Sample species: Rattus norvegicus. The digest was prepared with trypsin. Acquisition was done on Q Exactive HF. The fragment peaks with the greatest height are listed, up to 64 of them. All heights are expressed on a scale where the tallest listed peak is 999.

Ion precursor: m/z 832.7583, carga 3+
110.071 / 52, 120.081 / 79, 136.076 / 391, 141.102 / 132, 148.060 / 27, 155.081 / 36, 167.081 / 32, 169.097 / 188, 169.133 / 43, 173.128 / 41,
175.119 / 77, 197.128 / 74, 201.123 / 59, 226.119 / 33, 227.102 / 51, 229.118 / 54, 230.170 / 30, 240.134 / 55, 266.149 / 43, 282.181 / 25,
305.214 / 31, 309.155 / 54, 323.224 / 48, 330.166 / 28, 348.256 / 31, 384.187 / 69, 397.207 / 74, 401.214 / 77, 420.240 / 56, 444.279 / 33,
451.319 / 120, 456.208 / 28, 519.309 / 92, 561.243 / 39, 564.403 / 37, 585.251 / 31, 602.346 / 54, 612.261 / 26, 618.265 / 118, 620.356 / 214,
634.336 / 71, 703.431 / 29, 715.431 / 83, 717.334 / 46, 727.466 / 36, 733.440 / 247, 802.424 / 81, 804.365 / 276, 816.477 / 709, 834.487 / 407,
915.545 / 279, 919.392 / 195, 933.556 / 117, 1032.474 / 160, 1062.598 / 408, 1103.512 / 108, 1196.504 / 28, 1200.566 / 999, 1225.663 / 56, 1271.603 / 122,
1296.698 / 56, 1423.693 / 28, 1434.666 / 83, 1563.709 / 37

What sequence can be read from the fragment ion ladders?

At charge 3+, a precursor m/z of 832.7583 gives a neutral mass of 2495.253 Da.

Beginning at water plus a proton (19.018), read the y ions from the C-terminus:
y1 175.119: +156.101 = R
y3 401.214: +226.095 = a gap that could be E + P
y4 561.243: +160.029 = C(+57.02)
y5 618.265: +57.022 = G
y6 717.334: +99.069 = V
y7 804.365: +87.031 = S
y8 919.392: +115.027 = D
y9 1032.474: +113.082 = L/I
y10 1103.512: +71.038 = A
y11 1200.566: +97.054 = P
y12 1271.603: +71.037 = A
y13 1434.666: +163.063 = Y
y14 1563.709: +129.043 = E
From the final y ion to the full peptide (MH+): 932.55 = unidentified residues

b ladder (N-terminus first), start = proton (1.007):
b1 420.240: +419.233 = D with the terminal +304.21
b2 519.309: +99.069 = V
b3 620.356: +101.047 = T
b4 733.440: +113.084 = L/I
b5 834.487: +101.047 = T
b6 933.556: +99.069 = V
b7 1062.598: +129.042 = E
b8 1225.663: +163.065 = Y
b9 1296.698: +71.035 = A

From these steps alone: (+304.21)-DVTLTVEYAPALDSVGC(+57.02)[gap 226.095]R. L stands for leucine or isoleucine, which have the same mass.

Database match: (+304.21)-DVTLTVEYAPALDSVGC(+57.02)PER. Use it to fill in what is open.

The gap of 226.095 is PE, calculated 226.095.
Calculated mass 2495.254 Da; observed 2495.253 Da.

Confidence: secure
Labelled peaks:
- 136.076: imm. Y
- 141.102: internal AP-CO
- 169.097: internal AP
- 173.128: internal VT-CO
- 175.119: y1
- 201.123: internal VT
- 227.102: internal PE
- 229.118: internal VE
- 240.134: internal APA
- 282.181: internal PAL
- 305.214: whole tag
- 330.166: internal TVE
- 384.187: y3-NH3
- 397.207: internal PALD
- 401.214: y3
- 420.240: b1
- 519.309: b2
- 561.243: y4
- 602.346: b3-H2O
- 618.265: y5
- 620.356: b3
- 715.431: b4-H2O
- 717.334: y6
- 733.440: b4
- 804.365: y7
- 816.477: b5-H2O
- 834.487: b5
- 915.545: b6-H2O
- 919.392: y8
- 933.556: b6
- 1032.474: y9
- 1062.598: b7
- 1103.512: y10
- 1200.566: y11
- 1225.663: b8
- 1271.603: y12
- 1296.698: b9
- 1434.666: y13
- 1563.709: y14